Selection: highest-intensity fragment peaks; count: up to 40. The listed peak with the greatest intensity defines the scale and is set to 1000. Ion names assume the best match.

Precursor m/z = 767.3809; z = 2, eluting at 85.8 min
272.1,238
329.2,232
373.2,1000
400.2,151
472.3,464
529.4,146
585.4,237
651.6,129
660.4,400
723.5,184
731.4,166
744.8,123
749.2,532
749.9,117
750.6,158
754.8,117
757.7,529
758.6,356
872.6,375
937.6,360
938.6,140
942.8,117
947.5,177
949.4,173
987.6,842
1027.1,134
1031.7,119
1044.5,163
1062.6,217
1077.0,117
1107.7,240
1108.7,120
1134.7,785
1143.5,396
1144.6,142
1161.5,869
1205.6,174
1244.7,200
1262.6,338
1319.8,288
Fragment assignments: 272.1: y2, 373.2: y3, 472.3: y4, 585.4: y5, 757.7: y7, 872.6: y8, 987.6: y9, 1134.7: y10, 1205.6: y11, 1319.8: y12, 660.4: y12++, 329.2: b3, 400.2: b4, 949.4: b9, 1062.6: b10, 1161.5: b11, 1262.6: b12, 529.4: b5-H2O, 1044.5: b10-H2O, 1143.5: b11-H2O, 1244.7: b12-H2O
Proposed peptide: TINAFDDGDIVTPR - 99%
Mods: none; Theoretical neutral mass: 1532.7471 Da; Precursor error: +0.1 ppm; Share of listed intensity explained: 70%; Bonds covered: 10 of 13; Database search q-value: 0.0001; Residues the ladder does not order: T1-I2, G8-D9, P13-R14

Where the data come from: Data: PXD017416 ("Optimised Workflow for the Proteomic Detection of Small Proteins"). Source species: Bacillus subtilis subsp. subtilis str. 168. Sample conditions: strain: 168 trp+; material: cells; extract: trypsin digest; method: LTQ Orbitrap Elite, CID. Enzymatic digestion was performed using trypsin. The peptide ions were fragmented by CID. Fragment masses are of low resolution, good to about 0.5 m/z.